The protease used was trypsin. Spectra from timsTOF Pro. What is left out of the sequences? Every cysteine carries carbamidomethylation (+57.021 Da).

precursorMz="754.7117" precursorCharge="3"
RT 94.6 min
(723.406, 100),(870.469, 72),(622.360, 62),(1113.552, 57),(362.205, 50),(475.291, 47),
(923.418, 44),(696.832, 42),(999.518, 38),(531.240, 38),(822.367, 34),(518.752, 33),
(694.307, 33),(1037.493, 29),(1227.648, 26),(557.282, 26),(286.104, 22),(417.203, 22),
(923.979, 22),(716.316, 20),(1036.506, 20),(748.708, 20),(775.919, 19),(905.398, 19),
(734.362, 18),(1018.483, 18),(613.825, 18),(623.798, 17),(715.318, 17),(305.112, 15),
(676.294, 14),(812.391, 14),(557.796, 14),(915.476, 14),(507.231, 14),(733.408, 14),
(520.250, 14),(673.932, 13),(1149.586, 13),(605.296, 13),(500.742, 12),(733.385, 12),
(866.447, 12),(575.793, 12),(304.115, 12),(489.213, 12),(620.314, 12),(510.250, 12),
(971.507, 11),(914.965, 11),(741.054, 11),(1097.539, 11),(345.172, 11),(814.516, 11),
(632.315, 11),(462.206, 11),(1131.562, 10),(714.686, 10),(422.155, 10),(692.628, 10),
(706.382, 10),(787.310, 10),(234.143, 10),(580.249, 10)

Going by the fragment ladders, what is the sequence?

From precursor m/z 754.7117 and charge 3+, the neutral mass comes to 2261.113 Da.

For the y series, read from the C-terminus and start from water plus a proton (19.018):
y2 234.143: +215.125 = tentatively K + S, order unknown
y3 362.205: +128.062 = Q
y4 475.291: +113.086 = L/I
y5 622.360: +147.069 = F
y6 723.406: +101.046 = T
y7 870.469: +147.063 = F
y8 999.518: +129.049 = E
y9 1113.552: +114.034 = N
Subtract the last y ion from the whole peptide (MH+): 1148.57 = an unresolved gap

For the b series, read from the N-terminus and start from a proton (1.007):
b 304.115: +303.108 = an unresolved gap
b 417.203: +113.088 = L/I
b 531.240: +114.037 = N
b 694.307: +163.067 = Y
b 822.367: +128.060 = Q
b 923.418: +101.051 = T
b 1036.506: +113.088 = L/I
b 1149.586: +113.080 = L/I

The steps fix <303.108>LNYQTLLNEFTFLQ<215.125>, where a mass stands for residues that they leave open. Leu and Ile weigh the same, so both are written L.

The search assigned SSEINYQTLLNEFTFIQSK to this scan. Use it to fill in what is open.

303.108 Da is SSE, whose residues add up to 303.107.
215.125 Da is SK, whose residues add up to 215.127.
Peptide mass: 2261.122 Da (calculated).

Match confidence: 99%
Peak identities: y6+ 723.406, y7+ 870.469, y5+ 622.360, y9+ 1113.552, y3+ 362.205, y4+ 475.291, b8+ 923.418, y8+ 999.518, b5+ 531.240, b7+ 822.367, b6+ 694.307, y9++ 557.282, b3-H2O+ 286.104, b4+ 417.203, b9+ 1036.506, p-H2O+++ 748.708, y13-H2O++ 775.919, b8-H2O+ 905.398, b9-H2O+ 1018.483, y10++ 613.825, b6-H2O+ 676.294, b10+ 1149.586, y14++ 866.447, b3+ 304.115, y16-NH3++ 971.507, y15-NH3++ 914.965, y3-NH3+ 345.172, b10-H2O+ 1131.562, y6-NH3+ 706.382, y2+ 234.143